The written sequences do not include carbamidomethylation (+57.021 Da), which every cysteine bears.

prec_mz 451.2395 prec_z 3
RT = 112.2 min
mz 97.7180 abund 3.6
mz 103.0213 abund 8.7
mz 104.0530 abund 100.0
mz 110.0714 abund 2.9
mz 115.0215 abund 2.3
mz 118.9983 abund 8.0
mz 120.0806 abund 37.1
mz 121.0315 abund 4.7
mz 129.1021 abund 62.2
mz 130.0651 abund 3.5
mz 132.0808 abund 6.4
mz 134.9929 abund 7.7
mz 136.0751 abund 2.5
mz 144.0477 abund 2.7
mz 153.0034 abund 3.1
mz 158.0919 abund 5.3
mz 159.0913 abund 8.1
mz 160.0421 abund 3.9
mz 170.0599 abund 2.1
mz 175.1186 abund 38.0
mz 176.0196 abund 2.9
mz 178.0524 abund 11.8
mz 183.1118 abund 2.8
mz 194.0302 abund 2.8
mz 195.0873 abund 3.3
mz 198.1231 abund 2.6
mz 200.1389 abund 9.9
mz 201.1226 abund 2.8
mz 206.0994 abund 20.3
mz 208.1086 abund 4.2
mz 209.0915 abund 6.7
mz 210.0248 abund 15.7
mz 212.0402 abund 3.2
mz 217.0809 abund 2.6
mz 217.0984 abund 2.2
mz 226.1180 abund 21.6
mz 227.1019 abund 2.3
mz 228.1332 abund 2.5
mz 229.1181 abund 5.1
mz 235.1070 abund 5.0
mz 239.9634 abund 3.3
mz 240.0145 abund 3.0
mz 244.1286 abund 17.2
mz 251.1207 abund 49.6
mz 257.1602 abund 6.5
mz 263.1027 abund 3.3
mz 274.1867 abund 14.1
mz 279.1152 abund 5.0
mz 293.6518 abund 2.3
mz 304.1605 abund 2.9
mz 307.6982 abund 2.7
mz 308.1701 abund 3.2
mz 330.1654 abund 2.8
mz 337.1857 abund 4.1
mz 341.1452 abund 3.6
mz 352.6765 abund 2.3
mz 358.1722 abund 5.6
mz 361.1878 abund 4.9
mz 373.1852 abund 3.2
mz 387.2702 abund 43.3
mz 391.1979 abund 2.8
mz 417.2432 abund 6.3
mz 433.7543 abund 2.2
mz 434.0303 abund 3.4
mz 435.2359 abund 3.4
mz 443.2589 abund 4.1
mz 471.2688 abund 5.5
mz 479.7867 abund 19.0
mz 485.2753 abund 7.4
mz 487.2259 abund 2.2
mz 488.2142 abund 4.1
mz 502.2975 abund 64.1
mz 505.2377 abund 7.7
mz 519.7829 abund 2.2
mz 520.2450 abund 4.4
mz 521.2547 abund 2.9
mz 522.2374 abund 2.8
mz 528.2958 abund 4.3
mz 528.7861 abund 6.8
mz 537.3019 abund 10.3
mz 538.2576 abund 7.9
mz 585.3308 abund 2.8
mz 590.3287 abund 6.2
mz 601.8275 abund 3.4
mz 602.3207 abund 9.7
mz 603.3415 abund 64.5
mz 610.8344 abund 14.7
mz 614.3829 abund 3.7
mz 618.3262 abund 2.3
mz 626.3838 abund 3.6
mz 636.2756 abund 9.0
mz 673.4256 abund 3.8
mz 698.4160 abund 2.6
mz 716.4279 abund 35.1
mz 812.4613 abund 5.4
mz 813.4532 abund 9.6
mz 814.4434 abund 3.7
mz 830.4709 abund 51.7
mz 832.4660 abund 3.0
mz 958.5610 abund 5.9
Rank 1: MFDKNLTDLVR
ID confidence: secure
Chemical formula: C59H98N16O18S
Monoisotopic mass: 1350.6966 Da
Mass error: +0.1 ppm
Intensity explained: 66%
Bonds covered: 10 of 10
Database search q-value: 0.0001
Protein match: AP-3 complex subunit delta (g, P54362)
Observed mass: 1350.697 Da
Annotation: 175.1186 y(1) +R, 274.1867 y(2) +V, 387.2702 y(3) +L, 502.2975 y(4) +D, 603.3415 y(5) +T, 716.4279 y(6) +L, 830.4709 y(7) +N, 958.5610 y(8) +K, 479.7867 y(8)^2+, 537.3019 y(9)^2+ +D, 610.8344 y(10)^2+ +F, 279.1152 b(2) +MF, 522.2374 b(4) +DK, 636.2756 b(5) +N, 158.0919 y(1)-NH3, 257.1602 y(2)-NH3, 485.2753 y(4)-NH3, 585.3308 y(5)-H2O, 698.4160 y(6)-H2O, 812.4613 y(7)-H2O, 471.2688 y(8)-NH3^2+, 528.2958 y(9)-H2O^2+, 528.7861 y(9)-NH3^2+, 601.8275 y(10)-H2O^2+, 602.3207 y(10)-NH3^2+, 251.1207 a(2), 200.1389 internal NL-CO, 201.1226 internal DL-CO, 217.0809 internal TD, 228.1332 internal NL, 229.1181 internal DL, 235.1070 internal FD-CO, 244.1286 internal DK, 263.1027 internal FD, 330.1654 internal LTD, 358.1722 internal DKN, 391.1979 internal FDK, 505.2377 internal FDKN, 104.0530 imm(M), 120.0806 imm(F)

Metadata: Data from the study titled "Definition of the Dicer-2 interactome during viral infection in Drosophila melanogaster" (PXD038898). Species of origin: Drosophila melanogaster. Sample details: material: whole adult flies; extract: anti-GFP immunoprecipitate. enzyme=trypsin. Instrument = Q Exactive.